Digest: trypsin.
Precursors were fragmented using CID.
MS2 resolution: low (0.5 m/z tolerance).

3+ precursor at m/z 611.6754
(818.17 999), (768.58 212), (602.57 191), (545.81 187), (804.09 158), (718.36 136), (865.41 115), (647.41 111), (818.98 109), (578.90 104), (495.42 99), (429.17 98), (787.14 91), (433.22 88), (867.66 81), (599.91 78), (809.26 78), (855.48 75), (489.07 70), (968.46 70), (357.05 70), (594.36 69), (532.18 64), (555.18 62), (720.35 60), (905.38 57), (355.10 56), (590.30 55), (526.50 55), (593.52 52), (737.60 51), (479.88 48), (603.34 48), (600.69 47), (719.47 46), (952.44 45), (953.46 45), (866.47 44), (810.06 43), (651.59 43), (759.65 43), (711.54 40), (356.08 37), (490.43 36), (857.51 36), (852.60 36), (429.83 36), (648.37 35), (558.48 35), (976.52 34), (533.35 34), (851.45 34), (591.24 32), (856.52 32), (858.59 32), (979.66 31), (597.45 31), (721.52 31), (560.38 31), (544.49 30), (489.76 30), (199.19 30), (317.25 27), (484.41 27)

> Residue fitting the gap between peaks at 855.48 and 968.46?
Between the peaks lies a gap of 112.98, matching leucine or isoleucine (L/I), for which the residue mass is 113.08.

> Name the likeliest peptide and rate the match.
- VVVNKEGEIFADVTGKK	99%

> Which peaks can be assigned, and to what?
818.17  y15++
768.58  y14++
718.36  y7
865.41  y8
647.41  y6 or y12++
578.90  y16+++
433.22  y4
867.66  y16++
855.48  b8
968.46  b9
719.47  y7 isotope
866.47  y8 isotope
856.52  b8 isotope
489.76  y9++
199.19  b2

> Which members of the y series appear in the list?
y4, y7, y8, y9, y14, y15 and y16.